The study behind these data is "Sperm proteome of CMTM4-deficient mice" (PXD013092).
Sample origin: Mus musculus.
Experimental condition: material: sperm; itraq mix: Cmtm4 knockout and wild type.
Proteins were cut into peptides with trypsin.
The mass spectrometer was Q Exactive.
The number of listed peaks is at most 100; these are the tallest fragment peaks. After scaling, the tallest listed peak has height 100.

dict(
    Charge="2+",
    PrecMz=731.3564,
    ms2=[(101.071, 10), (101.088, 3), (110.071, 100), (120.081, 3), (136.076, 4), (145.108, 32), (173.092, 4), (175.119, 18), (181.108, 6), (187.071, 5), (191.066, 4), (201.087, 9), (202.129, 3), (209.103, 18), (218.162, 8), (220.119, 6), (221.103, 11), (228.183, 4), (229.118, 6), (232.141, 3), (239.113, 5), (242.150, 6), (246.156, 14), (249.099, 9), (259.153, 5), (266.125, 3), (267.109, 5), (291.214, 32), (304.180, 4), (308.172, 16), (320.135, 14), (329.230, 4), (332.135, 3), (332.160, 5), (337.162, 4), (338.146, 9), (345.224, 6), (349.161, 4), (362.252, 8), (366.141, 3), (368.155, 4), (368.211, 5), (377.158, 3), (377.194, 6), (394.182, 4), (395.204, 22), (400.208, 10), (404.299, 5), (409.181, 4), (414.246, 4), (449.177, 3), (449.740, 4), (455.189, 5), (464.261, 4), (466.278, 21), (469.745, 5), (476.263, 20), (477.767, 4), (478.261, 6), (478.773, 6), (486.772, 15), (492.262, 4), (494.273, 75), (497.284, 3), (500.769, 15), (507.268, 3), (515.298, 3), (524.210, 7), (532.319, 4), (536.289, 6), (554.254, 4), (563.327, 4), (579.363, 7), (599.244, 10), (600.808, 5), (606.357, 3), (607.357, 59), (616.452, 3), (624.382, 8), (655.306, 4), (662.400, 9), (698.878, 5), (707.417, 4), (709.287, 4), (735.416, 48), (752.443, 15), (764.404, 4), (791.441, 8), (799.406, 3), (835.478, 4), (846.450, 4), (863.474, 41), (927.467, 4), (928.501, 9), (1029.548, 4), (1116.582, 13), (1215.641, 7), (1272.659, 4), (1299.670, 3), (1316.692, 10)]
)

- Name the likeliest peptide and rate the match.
  [iTRAQ4plex]-YSVLQQHAEADG
Estimated confidence: 99%

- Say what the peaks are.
  101.07 [imm(Q)] | 110.07 [imm(H)] | 136.08 [imm(Y)] | 145.11 [cleaved tag] | 173.09 [AE-CO internal] | 181.11 [HA-CO internal] | 187.07 [AD internal] | 191.07 [y2] | 201.09 [AE internal] | 209.10 [HA internal] | 242.15 [LQ internal] | 266.13 [QH internal] | 308.17 [b1] | 320.14 [HAE-H2O internal] | 337.16 [QHA internal] | 338.15 [HAE internal] | 377.19 [b2-H2O] | 394.18 [QQH internal] | 395.20 [b2] | 409.18 [HAEA internal] | 466.28 [a3] | 476.26 [b3-H2O] | 492.26 [b7-NH3++] | 494.27 [b3] | 500.77 [b7++] | 507.27 [LQQH internal] | 536.29 [b8++] | 579.36 [a4] | 599.24 [y6] | 600.81 [b9++] | 607.36 [b4] | 707.42 [a5] | 709.29 [y7-H2O] | 735.42 [b5] | 835.48 [a6] | 846.45 [b6-NH3] | 863.47 [b6]

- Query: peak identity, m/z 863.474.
  m/z 863.474 is labelled b6, which refers to the first 6 residues (YSVLQQ), charge 1+.

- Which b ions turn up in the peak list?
  b1, b2, b3, b4, b5, b6, b7, b8 and b9.